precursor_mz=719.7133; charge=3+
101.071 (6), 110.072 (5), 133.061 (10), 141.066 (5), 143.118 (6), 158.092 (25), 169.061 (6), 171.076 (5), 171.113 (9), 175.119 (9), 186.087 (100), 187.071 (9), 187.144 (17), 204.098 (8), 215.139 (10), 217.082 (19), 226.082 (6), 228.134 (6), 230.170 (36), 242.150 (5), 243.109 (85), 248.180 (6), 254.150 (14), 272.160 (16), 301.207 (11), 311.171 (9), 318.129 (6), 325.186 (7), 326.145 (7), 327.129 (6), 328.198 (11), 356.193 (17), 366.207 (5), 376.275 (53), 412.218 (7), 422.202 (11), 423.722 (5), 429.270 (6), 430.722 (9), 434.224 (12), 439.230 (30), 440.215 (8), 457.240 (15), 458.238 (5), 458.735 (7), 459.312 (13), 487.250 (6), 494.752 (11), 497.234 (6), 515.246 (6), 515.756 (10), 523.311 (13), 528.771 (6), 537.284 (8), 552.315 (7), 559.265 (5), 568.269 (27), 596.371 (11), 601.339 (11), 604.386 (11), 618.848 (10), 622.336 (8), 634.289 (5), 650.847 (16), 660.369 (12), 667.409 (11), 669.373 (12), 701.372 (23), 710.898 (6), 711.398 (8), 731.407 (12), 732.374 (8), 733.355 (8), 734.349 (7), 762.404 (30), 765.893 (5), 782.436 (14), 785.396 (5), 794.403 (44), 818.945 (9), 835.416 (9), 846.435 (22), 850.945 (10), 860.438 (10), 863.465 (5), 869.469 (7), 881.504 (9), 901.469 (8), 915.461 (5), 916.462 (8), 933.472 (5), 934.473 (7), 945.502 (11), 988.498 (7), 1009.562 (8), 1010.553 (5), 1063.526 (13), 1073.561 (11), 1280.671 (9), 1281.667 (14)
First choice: NAGLTIGETGGIQVDAHM(+15.99)K(+229.16) (firm, 99%)
Molecular formula: C88[13C]4H154N25[15N]O31S
Calculated monoisotopic mass: 2156.1099 Da
Precursor error: +3.8 ppm
Explained intensity: 68%
Observed mass: 2156.118 Da
Fragment matches:
186.087: b2
243.109: b3
376.275: y1
794.403: y13^2
230.170: tag ion
439.230: b5-18
762.404: y13-64^2
158.092: a2
701.372: y11^2
846.435: y5
187.144: int LT-28
356.193: b4
650.847: y10^2
272.160: int GLT
457.240: b5
254.150: int GLT-18
782.436: y5-64
459.312: y2-64
523.311: y2
669.373: y11-64^2
731.407: y4
660.369: y3
596.371: y3-64
945.502: y6
328.198: a4
667.409: y4-64
1073.561: y7
215.139: int LT
850.945: y14^2
618.848: y10-64^2
187.071: int GE
881.504: y6-64
818.945: y14-64^2
171.113: int GL
901.469: y15^2
440.215: b5-17
537.284: y7^2
1009.562: y7-64
622.336: y9^2
869.469: y15-64^2
552.315: b6-18
226.082: b3-17
169.061: b2-17
101.071: Q immonium
143.118: int GL-28
228.134: int QV
528.771: y7-17^2
765.893: y12^2
242.150: int IQ
785.396: y13-18^2
110.072: H immonium
423.722: y5^2
366.207: y4^2

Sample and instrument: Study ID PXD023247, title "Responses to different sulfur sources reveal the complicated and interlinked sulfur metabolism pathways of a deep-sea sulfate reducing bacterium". Organism: Oceanidesulfovibrio marinus. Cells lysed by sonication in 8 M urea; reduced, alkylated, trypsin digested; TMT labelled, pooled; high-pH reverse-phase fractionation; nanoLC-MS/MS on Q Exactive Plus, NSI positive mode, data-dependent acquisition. Proteins were digested with trypsin. The fragmentation method was HCD, and the measurements were made on Q Exactive Plus.